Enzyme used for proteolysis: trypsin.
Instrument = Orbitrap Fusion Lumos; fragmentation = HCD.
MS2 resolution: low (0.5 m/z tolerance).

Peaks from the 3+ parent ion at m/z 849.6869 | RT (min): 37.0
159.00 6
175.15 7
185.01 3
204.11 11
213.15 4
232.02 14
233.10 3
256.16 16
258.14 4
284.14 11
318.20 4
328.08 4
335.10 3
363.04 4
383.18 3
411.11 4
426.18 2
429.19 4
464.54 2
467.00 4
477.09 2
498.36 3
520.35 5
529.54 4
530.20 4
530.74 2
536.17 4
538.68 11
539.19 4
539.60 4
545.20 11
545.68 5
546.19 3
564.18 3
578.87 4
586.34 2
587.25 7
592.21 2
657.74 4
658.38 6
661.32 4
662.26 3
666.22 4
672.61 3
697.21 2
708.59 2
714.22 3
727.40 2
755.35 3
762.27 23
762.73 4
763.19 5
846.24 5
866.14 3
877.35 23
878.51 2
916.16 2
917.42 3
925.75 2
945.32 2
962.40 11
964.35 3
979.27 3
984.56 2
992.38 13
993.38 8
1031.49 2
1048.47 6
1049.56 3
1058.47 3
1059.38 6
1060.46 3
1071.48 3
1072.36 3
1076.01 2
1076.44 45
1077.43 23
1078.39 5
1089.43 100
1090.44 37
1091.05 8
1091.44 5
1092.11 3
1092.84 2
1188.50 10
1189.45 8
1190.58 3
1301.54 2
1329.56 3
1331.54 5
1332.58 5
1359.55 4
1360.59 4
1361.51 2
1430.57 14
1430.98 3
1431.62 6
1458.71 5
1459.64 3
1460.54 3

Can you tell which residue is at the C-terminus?
Arginine [R].

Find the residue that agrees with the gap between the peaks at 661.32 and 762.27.
Observed difference: 100.95. Matching residue: threonine (T). Residue mass: 101.05.

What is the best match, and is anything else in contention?
C[Carbamidomethyl]AMNAREENPWVPDDTYYC[Carbamidomethyl]R
Assignment confidence: confident, 99%

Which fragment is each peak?
175.15 y1, 498.36 y3, 661.32 y4, 762.27 y5, 877.35 y6, 992.38 y7, 1089.43 y8, 545.20 y8++, 1188.50 y9, 232.02 b2, 363.04 b3, 477.09 b4, 962.40 b8, 1076.44 b9, 538.68 b9++, 587.25 b10++, 1359.55 b11, 1458.71 b12, 530.20 b5-H2O, 945.32 b8-NH3, 1059.38 b9-NH3, 204.11 a2, 159.00 immonium W, 878.51 y6 13C, 993.38 y7 13C, 1060.46 b9-NH3 13C, 1077.43 b9 13C, 1090.44 y8 13C, 1189.45 y9 13C, 1360.59 b11 13C, 1459.64 b12 13C

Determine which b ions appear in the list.
b2, b3, b4, b8, b9, b10, b11 and b12.

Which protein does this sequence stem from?
Mediator of RNA polymerase II transcription subunit 23 (MED23, Q9ULK4), residues 1051 to 1070.

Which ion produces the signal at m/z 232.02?
At m/z 232.02 the ion is b2, which denotes the first 2 residues (CA), charge 1+.

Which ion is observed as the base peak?
It is y8 at m/z 1089.43: the last 8 residues (PDDTYYCR), charge 1+.